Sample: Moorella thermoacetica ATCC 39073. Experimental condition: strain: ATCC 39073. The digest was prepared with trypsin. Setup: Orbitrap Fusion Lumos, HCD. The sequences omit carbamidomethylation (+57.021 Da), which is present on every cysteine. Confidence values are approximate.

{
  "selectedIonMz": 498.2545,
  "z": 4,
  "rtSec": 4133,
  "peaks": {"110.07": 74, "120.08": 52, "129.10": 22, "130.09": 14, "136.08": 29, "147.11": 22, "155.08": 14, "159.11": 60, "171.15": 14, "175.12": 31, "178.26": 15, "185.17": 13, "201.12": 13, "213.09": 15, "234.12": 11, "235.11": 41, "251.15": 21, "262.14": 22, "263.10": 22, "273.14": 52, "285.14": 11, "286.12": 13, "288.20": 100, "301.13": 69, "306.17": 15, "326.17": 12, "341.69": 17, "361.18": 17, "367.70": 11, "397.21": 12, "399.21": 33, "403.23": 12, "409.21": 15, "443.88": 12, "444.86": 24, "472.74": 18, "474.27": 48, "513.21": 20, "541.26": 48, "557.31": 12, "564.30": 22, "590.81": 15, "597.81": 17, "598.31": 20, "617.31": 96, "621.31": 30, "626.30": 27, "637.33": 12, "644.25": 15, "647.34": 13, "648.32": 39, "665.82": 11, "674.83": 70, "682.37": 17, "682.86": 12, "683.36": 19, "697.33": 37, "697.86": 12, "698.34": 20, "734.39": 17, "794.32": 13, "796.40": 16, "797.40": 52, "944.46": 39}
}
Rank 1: HYPDLAVLHFDAHADLR - 0.99
Mods: none
Molecular formula: C91H132N26O25
Calculated monoisotopic mass: 1988.9857 Da
Precursor mass error: +1.6 ppm
Matched intensity: 59%
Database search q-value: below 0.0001
Order not shown by the fragments: H1-Y2, P3-D4
Fragment assignments: 175.12 (y1); 288.20 (y2); 403.23 (y3); 474.27 (y4); 306.17 (y5²⁺); 682.37 (y6); 341.69 (y6²⁺); 797.40 (y7); 944.46 (y8); 472.74 (y8²⁺); 541.26 (y9²⁺); 361.18 (y9³⁺); 597.81 (y10²⁺); 647.34 (y11²⁺); 682.86 (y12²⁺); 301.13 (b2); 513.21 (b4); 626.30 (b5); 697.33 (b6); 796.40 (b7); 273.14 (a2); 213.09 (int PD); 235.11 (int FD-CO); 251.15 (int LH); 263.10 (int FD); 285.14 (int HF); 326.17 (int PDL); 397.21 (int PDLA); 110.07 (immonium H); 120.08 (immonium F); 136.08 (immonium Y); 598.31 (y10²⁺ iso1); 683.36 (y12²⁺ iso1)